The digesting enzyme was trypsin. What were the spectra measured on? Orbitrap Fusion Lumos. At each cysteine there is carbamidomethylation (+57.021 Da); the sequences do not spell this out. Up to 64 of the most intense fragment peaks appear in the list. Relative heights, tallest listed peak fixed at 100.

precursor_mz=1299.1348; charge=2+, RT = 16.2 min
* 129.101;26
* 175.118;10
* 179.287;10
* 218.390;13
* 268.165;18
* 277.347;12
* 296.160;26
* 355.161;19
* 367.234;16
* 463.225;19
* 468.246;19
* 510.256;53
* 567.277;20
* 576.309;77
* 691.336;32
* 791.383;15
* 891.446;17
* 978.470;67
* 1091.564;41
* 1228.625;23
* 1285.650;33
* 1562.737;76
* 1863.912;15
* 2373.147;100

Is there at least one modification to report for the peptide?
Yes, the peptide carries cyclisation to pyroglutamate on the N-terminus.

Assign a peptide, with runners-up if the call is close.
(pyro)-QIPPTVDGMLGGYGHISSIDINSSR (confident)

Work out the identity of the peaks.
175.118: y1
296.160: internal PPT
463.225: y4
510.256: internal PPTVD
567.277: internal PPTVDG
576.309: y5
691.336: y6
791.383: b8
891.446: y8
978.470: y9
1091.564: y10
1228.625: y11
1285.650: y12
1562.737: y15
1863.912: y18
2373.147: y23

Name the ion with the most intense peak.
Peak at m/z 2373.147, assigned y23: the last 23 residues (PPTVDGMLGGYGHISSIDINSSR), charge 1+.

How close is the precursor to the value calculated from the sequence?
The computed m/z is 1299.1369; the error is therefore -1.6 ppm.

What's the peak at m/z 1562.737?
mz=1562.737; ion=y15; description=the last 15 residues (GGYGHISSIDINSSR), charge 1+